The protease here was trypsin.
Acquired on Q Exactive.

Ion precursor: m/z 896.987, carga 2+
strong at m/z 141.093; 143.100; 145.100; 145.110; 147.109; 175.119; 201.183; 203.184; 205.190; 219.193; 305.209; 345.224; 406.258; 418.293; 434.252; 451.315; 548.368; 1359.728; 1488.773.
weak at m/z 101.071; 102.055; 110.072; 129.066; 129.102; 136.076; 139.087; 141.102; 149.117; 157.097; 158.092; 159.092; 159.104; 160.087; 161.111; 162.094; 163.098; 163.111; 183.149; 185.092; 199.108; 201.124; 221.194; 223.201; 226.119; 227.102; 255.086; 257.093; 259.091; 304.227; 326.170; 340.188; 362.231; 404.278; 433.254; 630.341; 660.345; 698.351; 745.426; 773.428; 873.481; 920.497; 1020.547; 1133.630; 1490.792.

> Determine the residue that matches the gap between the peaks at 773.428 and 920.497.
Delta = 147.069; match: phenylalanine (F) (residue mass 147.068).

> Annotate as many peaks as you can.
175.119 y1, 345.224 y3, 745.426 y7, 873.481 y8, 1020.547 y9, 1133.630 y10, 1359.728 y12, 434.252 b1, 660.345 b3, 773.428 b4, 920.497 b5, 158.092 y1-NH3, 1488.773 b11-NH3, 406.258 a1, 340.188 PEL internal, 101.071 imm Q, 102.055 imm E

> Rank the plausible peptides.
[iTRAQ8plex]-EPELFQTVAEGLR (high, 99%)

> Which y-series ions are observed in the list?
y1, y3, y7, y8, y9, y10 and y12.